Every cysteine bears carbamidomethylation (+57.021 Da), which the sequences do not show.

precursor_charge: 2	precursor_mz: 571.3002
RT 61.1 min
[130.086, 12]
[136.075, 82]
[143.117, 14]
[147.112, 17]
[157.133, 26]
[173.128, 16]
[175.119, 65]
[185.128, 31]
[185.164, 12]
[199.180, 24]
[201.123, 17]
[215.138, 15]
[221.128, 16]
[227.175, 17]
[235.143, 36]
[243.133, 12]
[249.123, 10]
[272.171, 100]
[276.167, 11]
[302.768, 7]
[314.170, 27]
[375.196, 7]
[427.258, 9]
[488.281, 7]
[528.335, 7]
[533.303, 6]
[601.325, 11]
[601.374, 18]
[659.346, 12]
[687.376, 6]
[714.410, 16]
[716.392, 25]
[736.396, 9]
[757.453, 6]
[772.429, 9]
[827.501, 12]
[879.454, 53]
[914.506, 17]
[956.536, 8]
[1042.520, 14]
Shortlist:
1. VYYDLLAER: very strong, 99%
Modifications: none
Formula: C53H80N12O16
Error: +3.8 ppm
Explained intensity: 38%
Backbone bonds with an ion: 6 of 8
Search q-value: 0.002
Observed mass: 1140.586 Da
Order not shown by the fragments: D4-L5, A7-E8
Identified fragments:
y1: 175.12
y3: 375.20
y4: 488.28
y6: 716.39
y7: 879.45
y8: 1042.52
a2: 235.14
internal-LAE: 314.17
Y immonium: 136.08

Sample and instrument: The proteins were cleaved with trypsin. Measured on Q Exactive.